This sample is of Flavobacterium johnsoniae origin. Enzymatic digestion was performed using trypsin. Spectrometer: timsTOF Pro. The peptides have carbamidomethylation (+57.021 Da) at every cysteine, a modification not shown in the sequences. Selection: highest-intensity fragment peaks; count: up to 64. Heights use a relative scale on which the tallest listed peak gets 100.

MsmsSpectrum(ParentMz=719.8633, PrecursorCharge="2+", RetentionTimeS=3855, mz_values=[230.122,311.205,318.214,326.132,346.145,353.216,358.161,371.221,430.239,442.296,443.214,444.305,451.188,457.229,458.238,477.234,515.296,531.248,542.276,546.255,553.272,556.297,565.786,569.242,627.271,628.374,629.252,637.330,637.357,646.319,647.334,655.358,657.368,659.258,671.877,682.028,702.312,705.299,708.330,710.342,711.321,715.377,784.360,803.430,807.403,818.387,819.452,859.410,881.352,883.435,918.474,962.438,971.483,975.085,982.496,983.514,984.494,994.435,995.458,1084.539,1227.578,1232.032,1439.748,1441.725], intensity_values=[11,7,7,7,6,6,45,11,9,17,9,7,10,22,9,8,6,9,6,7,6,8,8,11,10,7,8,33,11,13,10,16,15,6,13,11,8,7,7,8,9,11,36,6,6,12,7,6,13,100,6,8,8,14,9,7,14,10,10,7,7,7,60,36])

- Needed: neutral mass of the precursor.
  By the relation M = (m/z − 1.00728) × 2, M is 1437.712 Da.

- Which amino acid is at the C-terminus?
  Lysine (K)

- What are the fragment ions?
  y6: 637.330
y7: 784.360
y8: 883.435
y9: 982.496
b3: 358.161
b4: 457.229
b5: 556.297
b6: 655.358
b8: 859.410
b6-H2O: 637.357
internal DEVV: 443.214

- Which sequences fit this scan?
  LDEVVVM(ox)GFASQK
ID confidence: almost certain, 99%
Other possibilities: none close